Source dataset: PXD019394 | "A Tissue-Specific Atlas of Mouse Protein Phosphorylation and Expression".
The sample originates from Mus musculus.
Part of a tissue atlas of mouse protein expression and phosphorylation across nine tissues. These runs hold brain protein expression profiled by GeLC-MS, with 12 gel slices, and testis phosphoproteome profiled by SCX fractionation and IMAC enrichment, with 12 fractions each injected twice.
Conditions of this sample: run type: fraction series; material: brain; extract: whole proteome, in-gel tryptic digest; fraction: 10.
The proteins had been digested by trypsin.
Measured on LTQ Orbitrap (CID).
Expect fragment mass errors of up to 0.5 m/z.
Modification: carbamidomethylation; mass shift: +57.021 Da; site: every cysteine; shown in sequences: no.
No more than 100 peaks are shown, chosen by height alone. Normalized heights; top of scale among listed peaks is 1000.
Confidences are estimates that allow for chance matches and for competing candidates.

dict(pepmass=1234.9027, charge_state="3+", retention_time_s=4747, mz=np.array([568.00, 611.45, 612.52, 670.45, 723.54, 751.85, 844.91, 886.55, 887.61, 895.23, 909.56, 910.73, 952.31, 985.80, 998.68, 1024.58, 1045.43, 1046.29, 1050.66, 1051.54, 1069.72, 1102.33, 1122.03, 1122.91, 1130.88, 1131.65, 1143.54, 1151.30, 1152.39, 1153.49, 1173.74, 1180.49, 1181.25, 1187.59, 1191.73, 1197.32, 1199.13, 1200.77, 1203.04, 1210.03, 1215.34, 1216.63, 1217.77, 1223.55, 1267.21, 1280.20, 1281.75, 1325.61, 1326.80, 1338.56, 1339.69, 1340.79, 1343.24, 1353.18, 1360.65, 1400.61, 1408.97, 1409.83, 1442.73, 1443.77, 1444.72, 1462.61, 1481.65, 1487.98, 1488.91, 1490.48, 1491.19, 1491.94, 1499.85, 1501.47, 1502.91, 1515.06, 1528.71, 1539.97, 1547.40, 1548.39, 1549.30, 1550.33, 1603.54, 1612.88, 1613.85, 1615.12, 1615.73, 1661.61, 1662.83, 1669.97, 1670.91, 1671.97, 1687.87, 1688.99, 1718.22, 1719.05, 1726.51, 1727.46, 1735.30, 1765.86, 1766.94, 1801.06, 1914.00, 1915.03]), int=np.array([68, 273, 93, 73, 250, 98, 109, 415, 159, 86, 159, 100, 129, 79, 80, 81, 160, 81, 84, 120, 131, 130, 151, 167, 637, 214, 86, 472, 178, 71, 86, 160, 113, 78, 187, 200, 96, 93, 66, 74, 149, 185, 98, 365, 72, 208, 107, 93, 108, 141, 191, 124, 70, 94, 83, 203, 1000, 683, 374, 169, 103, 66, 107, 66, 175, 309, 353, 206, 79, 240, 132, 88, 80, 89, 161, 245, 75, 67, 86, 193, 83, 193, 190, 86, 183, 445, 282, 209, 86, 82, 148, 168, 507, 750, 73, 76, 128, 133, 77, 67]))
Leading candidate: LHLDEDYPCSLVGNWNTWYGEQ[Deamidated]DQAVHLWR
Posterior probability: 0.70
Other contenders: LHLDEDYPCSLVGNWN[Deamidated]TWYGEQDQAVHLWR, probability 0.10
Precursor neutral mass: 3701.686 Da
Fragment annotation (first sequence): 611.45 (y4) | 909.56 (y7) | 1024.58 (y8) | 1339.69 (y11) | 670.45 (y11 2+) | 1502.91 (y12) | 1130.88 (y18 2+) | 1360.65 (y22 2+) | 1408.97 (y23 2+) | 1490.48 (y24 2+) | 1548.39 (y25 2+) | 1612.88 (y26 2+) | 723.54 (b6) | 886.55 (b7) | 1143.54 (b9) | 1442.73 (b12) | 1499.85 (b13) | 1914.00 (b16) | 1325.61 (b11-H2O) | 1173.74 (b19-H2O 2+) | 612.52 (y4 isotope) | 887.61 (b7 isotope) | 910.73 (y7 isotope) | 1340.79 (y11 isotope) | 1443.77 (b12 isotope) | 1915.03 (b16 isotope)